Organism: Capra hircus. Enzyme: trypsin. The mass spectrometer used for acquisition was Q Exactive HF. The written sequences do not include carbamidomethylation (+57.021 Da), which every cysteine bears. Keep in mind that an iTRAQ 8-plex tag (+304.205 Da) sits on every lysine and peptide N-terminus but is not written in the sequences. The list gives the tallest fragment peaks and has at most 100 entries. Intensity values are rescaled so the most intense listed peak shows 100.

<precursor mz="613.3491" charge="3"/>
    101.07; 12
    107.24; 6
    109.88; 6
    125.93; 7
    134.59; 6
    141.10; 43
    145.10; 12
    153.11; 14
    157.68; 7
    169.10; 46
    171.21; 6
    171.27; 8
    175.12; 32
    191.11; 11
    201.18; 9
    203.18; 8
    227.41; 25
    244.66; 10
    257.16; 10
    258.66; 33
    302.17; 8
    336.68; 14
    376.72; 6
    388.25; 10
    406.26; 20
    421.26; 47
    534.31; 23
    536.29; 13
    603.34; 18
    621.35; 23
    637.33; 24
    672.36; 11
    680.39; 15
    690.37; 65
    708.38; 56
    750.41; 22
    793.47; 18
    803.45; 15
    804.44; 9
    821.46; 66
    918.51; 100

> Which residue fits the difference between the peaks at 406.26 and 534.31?
Measured gap 128.05 versus residue mass 128.06: a match to glutamine (Q).

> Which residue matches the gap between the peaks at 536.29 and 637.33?
Gap of 101.04 observed, consistent with residue mass 101.05 for threonine (T).

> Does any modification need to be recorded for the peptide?
Nope.

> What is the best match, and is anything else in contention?
- TQSSLVPALTDFVR [98%]

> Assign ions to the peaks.
immonium Q 101.07
internal-PA-CO 141.10
internal-PA 169.10
y1+ 175.12
y2-NH3+ 257.16
b1+ 406.26
y3+ 421.26
b2+ 534.31
y4+ 536.29
b3-H2O+ 603.34
b3+ 621.35
y5+ 637.33
a4+ 680.39
b4-H2O+ 690.37
b4+ 708.38
y6+ 750.41
a5+ 793.47
b5-H2O+ 803.45
b5-NH3+ 804.44
b5+ 821.46
y8+ 918.51

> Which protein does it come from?
Protein CutA (CUTA, A0A452EAZ6), residues 123 to 136.

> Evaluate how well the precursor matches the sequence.
The computed m/z is 613.3490; the error is therefore +0.1 ppm.

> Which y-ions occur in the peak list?
y1, y3, y4, y5, y6 and y8.

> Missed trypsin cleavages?
None.